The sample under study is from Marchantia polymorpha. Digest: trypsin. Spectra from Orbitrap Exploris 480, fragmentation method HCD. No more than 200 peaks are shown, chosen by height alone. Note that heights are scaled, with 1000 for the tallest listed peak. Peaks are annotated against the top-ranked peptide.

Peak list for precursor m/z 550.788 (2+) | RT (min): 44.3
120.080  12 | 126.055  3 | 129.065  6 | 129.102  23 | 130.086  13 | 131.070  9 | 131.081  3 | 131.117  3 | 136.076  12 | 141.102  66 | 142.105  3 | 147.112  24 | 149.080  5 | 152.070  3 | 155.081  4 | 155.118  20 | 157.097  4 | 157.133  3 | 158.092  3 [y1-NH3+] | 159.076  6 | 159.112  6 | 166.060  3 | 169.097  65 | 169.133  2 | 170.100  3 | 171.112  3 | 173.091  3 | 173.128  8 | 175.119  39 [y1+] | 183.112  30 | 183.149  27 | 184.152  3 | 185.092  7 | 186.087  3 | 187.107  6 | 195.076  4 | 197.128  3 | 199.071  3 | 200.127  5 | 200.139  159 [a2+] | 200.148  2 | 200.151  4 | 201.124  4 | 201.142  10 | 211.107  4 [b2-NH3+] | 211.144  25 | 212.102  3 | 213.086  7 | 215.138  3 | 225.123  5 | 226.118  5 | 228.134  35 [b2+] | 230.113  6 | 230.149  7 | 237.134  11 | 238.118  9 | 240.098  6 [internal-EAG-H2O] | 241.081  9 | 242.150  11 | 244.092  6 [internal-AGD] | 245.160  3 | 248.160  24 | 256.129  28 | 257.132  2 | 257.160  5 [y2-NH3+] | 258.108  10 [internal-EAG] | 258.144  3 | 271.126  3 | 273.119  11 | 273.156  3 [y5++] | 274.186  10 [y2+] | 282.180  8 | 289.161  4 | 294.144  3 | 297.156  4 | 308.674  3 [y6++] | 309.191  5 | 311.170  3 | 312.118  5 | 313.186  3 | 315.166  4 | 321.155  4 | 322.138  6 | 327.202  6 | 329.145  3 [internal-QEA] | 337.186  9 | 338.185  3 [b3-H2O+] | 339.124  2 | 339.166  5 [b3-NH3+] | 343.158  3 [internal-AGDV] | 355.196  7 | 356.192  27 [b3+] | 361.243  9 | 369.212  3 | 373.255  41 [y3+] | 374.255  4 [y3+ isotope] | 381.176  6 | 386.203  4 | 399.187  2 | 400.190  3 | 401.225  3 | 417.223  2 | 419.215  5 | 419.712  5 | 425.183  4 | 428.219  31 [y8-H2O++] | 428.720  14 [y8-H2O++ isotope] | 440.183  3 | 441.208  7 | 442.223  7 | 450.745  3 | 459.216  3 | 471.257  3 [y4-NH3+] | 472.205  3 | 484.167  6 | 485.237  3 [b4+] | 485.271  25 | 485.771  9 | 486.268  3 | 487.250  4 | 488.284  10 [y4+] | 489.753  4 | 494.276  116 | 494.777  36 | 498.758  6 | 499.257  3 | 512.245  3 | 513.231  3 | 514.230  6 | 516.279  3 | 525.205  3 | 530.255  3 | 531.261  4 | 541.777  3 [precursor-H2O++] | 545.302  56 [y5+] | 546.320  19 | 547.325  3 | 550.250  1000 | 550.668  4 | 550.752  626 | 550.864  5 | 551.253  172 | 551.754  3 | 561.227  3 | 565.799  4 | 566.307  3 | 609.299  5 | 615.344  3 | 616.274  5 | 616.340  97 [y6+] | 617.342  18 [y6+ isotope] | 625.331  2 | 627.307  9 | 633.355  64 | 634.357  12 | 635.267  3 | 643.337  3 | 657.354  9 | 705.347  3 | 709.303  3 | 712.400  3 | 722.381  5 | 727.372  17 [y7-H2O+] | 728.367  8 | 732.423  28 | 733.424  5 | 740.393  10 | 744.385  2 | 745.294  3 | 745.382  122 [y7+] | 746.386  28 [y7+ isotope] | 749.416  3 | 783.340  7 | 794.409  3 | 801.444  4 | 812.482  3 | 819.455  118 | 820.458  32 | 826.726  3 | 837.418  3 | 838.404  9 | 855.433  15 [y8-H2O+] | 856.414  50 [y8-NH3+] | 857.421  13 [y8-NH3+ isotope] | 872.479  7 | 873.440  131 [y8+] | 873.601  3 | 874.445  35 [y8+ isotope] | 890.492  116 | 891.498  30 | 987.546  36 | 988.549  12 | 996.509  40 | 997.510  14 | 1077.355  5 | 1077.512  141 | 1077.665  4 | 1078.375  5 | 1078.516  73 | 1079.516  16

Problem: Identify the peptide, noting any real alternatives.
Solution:
1) NLQEAGDVVR, probability 99%
Probably mixed in: IPASVSGQITK, 2+, precursor 550.82. Ions: 147.112 is y1+; 211.144 is b2+; 248.160 is y2+; 282.180 is b3+; 361.243 is y3+; 369.212 is b4+; 546.320 is y5+; 633.355 is y6+; 732.423 is y7+; 740.393 is b8+; 819.455 is y8+; 890.492 is y9+; 987.546 is y10+